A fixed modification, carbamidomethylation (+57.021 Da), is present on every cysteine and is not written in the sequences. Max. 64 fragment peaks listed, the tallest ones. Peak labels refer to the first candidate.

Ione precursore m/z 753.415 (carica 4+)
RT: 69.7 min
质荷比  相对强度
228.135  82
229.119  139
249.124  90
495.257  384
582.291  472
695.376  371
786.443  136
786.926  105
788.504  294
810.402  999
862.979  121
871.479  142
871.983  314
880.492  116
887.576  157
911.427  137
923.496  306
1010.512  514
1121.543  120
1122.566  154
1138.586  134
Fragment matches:
495.257,y4
582.291,y5 +S
695.376,y6 +L
810.402,y7 +D
923.496,y8 +I
1010.512,y9 +S
1138.586,y10 +Q
788.504,b7
887.576,b8 +V
786.443,b14++
880.492,b16++ +ST
1121.543,y10-NH3
871.479,b16-H2O++
871.983,b16-NH3++
228.135,internal VQ
229.119,internal ID
249.124,internal TF
Interpretation: KKGITFIVQALEENSTLQSIDLSSNFK
P(correct): 90%
PTMs: none
Formula: C134H220N34O44
Monoisotopic mass: 3009.6023 Da
Share of listed intensity explained: 90%
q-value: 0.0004
Observed mass: 3009.631 Da
Order not shown by the fragments: K1-I7, Q9-N14, S15-T16, S24-K27

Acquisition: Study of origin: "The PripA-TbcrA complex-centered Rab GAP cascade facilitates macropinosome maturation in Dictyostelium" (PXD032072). Taxon: Dictyostelium discoideum. The sample was digested using trypsin. Measured on Q Exactive (HCD).